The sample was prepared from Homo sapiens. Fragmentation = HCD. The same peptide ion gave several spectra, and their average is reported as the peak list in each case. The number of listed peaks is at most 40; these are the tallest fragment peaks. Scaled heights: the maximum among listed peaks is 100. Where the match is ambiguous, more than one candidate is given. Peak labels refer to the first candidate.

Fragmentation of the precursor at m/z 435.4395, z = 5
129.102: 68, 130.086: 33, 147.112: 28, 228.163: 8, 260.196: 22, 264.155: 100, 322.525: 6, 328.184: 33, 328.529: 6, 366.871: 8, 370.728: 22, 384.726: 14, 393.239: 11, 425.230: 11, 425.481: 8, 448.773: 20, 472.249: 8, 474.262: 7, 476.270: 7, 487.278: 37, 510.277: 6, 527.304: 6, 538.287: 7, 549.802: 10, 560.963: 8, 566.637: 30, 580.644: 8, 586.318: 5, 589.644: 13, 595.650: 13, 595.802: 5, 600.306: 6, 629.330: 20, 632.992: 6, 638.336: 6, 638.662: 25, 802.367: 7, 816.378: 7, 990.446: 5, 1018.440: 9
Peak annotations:
ion	m/z
y1	147.112
y2	260.196
y4	476.270
y8++	474.262
y9++	538.287
y10++	595.802
b4	527.304
b4++	264.155
b5++	328.184
b6++	384.726
b7++	448.773
b8+++	328.529
b9++	549.802
b9+++	366.871
b14+++	566.637
b15+++	595.650
b16+++	638.662
y1-H2O	129.102
y1-NH3	130.086
b4-NH3	510.277
b5-NH3	638.336
int(SRLD)	472.249
Candidate: RRVDQLKSDQSRLDSELK
Chance of being right: 99%
PTMs: none
Molecular formula: C89H157N31O32
Share of listed intensity explained: 70%
Backbone bonds with an ion: 11 of 17
From protein: Keratin, type II cytoskeletal 1 (KRT1, P04264)
Species: Homo sapiens